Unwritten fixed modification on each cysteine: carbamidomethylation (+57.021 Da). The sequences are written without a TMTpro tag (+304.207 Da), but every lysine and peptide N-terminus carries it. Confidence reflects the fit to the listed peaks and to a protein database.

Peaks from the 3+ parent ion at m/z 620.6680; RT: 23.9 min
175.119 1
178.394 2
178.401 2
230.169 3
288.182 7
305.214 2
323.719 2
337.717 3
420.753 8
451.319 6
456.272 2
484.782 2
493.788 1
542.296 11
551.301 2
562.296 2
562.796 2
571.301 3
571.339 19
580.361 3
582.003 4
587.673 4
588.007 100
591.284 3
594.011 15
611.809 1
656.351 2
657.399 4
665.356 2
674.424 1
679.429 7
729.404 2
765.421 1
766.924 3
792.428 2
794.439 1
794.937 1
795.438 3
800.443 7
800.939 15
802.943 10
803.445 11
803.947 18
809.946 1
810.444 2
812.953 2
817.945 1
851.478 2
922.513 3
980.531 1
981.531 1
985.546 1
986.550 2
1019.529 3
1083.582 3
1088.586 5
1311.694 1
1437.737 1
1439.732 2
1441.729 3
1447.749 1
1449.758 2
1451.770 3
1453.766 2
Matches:
- NRVPS[+79.9663]AGDVEK: high, 99%
Chemical formula: C64[13C]14H133N18[15N]4O27P
Matched intensity: 51%
Precursor neutral mass: 1858.982 Da
Order not shown by the fragments: P4-S5, G7-D8
Peak labels:
175.119 1 unassigned
178.394 2 unassigned
178.401 2 unassigned
230.169 3 unassigned
288.182 7 b2²⁺
305.214 2 whole tag
323.719 2 unassigned
337.717 3 b3²⁺
420.753 8 b5-H3PO4²⁺
451.319 6 y1
456.272 2 b6-H3PO4²⁺
484.782 2 b7-H3PO4²⁺
493.788 1 unassigned
542.296 11 b8-H3PO4²⁺
551.301 2 unassigned
562.296 2 unassigned
562.796 2 unassigned
571.301 3 unassigned
571.339 19 unassigned
580.361 3 y2
582.003 4 unassigned
587.673 4 unassigned
588.007 100 prec-H3PO4³⁺
591.284 3 b8²⁺
594.011 15 unassigned
611.809 1 unassigned
656.351 2 b10-H3PO4²⁺
657.399 4 b3-NH3
665.356 2 unassigned
674.424 1 b3
679.429 7 y3
729.404 2 unassigned
765.421 1 unassigned
766.924 3 unassigned
792.428 2 unassigned
794.439 1 unassigned
794.937 1 unassigned
795.438 3 unassigned
800.443 7 unassigned
800.939 15 unassigned
802.943 10 unassigned
803.445 11 unassigned
803.947 18 unassigned
809.946 1 unassigned
810.444 2 unassigned
812.953 2 unassigned
817.945 1 unassigned
851.478 2 y5
922.513 3 y6
980.531 1 unassigned
981.531 1 unassigned
985.546 1 unassigned
986.550 2 unassigned
1019.529 3 unassigned
1083.582 3 b8-H3PO4
1088.586 5 y8-H3PO4
1311.694 1 b10-H3PO4
1437.737 1 unassigned
1439.732 2 unassigned
1441.729 3 y10
1447.749 1 unassigned
1449.758 2 unassigned
1451.770 3 unassigned
1453.766 2 unassigned

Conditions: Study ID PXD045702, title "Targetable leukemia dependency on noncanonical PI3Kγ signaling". The sample was taken from Homo sapiens. Digestion of the proteins employed trypsin. Which instrument and fragmentation? Orbitrap Fusion Lumos and HCD.